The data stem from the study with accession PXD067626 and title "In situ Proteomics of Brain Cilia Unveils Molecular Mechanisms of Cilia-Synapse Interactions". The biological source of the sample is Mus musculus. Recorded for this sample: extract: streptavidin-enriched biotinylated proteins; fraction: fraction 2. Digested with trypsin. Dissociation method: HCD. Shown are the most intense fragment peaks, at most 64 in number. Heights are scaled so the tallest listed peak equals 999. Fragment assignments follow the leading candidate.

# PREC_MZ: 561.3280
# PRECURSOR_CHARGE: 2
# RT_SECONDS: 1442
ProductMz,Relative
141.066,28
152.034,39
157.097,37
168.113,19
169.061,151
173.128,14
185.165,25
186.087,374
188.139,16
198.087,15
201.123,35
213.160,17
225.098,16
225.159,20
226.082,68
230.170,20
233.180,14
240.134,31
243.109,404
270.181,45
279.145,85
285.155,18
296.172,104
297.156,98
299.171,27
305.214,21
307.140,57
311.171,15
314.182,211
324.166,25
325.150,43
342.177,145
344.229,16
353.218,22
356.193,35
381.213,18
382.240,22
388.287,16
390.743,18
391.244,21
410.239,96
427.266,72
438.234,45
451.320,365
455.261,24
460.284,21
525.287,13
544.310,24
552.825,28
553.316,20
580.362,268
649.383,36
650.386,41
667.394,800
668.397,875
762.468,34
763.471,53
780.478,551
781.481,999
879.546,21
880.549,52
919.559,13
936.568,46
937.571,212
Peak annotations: y3 = 667.39; y4 = 780.48; b3 = 243.11; b2 = 186.09; y1 = 451.32; y2 = 580.36; a4 = 314.18; b2-NH3 = 169.06; b4 = 342.18; a5 = 427.27; b3-NH3 = 226.08; y6 = 936.57; b5-NH3 = 438.23; internal GVL = 270.18; b4-NH3 = 325.15; internal GV = 157.10; y3-H2O = 649.38; internal LS = 201.12; y4-H2O = 762.47; internal VL-CO = 185.17; b4-H2O = 324.17; b5 = 455.26; cleaved tag = 305.21; y5 = 879.55; y4^2+ = 390.74; internal QGV = 285.16; internal VL = 213.16; b3-H2O = 225.10; internal LS-CO = 173.13
Rank 1: GQGVLSEK[TMTpro] 0.99
PTMs: a TMTpro tag on K8 | Molecular formula: C42[13C]7H85N11[15N]2O16 | Intensity explained: 55% | Source protein: Receptor expression-enhancing protein 2 (Reep2, Q8VCD6) | Residues: 140-147 | Neutral mass: 1120.641 Da | Residues whose order the peaks leave open: G1-Q2